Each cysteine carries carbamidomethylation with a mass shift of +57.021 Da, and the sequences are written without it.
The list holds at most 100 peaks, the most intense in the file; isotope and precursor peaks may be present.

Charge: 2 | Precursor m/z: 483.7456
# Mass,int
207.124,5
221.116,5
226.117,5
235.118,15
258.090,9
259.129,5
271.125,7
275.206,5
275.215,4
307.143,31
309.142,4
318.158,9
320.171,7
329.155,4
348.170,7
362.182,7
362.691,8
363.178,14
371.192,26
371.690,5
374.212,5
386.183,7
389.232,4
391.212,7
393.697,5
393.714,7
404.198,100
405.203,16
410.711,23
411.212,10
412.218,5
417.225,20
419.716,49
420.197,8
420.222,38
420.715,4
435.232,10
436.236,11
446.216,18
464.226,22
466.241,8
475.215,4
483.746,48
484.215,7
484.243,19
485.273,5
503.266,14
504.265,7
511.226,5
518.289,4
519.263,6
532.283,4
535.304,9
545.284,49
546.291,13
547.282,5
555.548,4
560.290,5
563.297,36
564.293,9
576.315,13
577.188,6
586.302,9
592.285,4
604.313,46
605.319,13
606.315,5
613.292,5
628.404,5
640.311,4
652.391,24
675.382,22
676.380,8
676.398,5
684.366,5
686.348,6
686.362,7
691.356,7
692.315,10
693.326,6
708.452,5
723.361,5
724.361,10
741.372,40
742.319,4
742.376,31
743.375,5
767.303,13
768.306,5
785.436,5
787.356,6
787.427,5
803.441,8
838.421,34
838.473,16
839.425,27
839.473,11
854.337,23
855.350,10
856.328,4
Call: GAPHTVPCK (confidence 99%)
Modifications: only the fixed ones; Molecular formula: C41H67N13O12S; Share of listed intensity explained: 60%; Bond coverage: 6 of 8; Specificity: one end was not made by the enzyme; Order taken from the database: G1-A2, C8-K9
Ions assigned:
y3 404.20
b6-H2O 545.28
y7^2+ 419.72
precursor^2+ 483.75
y5 604.31
y6 741.37
b6 563.30
y7 838.42
y6 isotope 742.38
y2 307.14
y7 isotope 839.43
y6^2+ 371.19
y7-H2O^2+ 410.71
b5 464.23
precursor^2+ isotope 484.24
b5-H2O 446.22
y3 isotope 405.20
PH internal 235.12
y4 503.27
b4 363.18
y5 isotope 605.32
b6-H2O isotope 546.29
PHTV internal 435.23
y7-H2O^2+ isotope 411.21
PHTVPC internal 692.32
PC internal 258.09
y5-H2O 586.30
y3-H2O 386.18
y6-H2O^2+ 362.18
y4 isotope 504.27
y6-H2O 723.36
y6 2nd isotope 743.38
PH-CO internal 207.12
b3 226.12

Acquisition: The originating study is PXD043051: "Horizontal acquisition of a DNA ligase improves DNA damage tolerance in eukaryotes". Organism: Adineta vaga. Experimental condition: material: whole animal soluble protein extract. Digestion of the proteins employed trypsin. Which instrument? timsTOF Pro.